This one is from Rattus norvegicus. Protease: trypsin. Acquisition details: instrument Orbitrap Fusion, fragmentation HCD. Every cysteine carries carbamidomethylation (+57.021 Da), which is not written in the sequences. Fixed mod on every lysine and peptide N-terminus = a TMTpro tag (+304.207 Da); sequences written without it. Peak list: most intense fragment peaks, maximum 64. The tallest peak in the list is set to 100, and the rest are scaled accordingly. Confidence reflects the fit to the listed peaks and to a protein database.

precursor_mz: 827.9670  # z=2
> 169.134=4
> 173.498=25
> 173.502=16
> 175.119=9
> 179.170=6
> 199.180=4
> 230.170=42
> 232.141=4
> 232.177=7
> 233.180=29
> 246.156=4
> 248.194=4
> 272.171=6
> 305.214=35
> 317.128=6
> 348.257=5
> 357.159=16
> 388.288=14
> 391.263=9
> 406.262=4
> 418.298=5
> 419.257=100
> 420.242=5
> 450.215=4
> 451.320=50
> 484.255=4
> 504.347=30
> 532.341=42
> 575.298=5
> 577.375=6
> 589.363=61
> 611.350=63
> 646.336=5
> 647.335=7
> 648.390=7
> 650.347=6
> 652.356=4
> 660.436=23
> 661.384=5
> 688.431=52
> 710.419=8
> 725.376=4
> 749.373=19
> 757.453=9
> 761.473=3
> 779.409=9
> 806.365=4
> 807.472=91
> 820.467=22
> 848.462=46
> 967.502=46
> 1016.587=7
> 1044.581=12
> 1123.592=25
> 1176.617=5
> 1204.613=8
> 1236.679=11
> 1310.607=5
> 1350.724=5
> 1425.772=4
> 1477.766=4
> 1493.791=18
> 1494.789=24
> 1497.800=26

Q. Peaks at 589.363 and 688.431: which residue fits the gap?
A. A residue mass of 99.068, that of valine (V), matches the observed gap of 99.068.

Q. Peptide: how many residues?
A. A total of 9 residues.

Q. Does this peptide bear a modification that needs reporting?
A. No, none.

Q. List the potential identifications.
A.
  NIGVCPVCK (firm, 99%)

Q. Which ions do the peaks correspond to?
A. y1 at 451.320, y2 at 611.350, y3 at 710.419, y4 at 807.472, y5 at 967.502, y5++ at 484.255, y7 at 1123.592, y8 at 1236.679, b1 at 419.257, b2 at 532.341, b3 at 589.363, b4 at 688.431, b5 at 848.462, b7 at 1044.581, b8 at 1204.613, a1 at 391.263, a2 at 504.347, a4 at 660.436, a5 at 820.467, a7 at 1016.587, a8 at 1176.617, int(GVC) at 317.128, int(VCP) at 357.159, cleaved tag at 305.214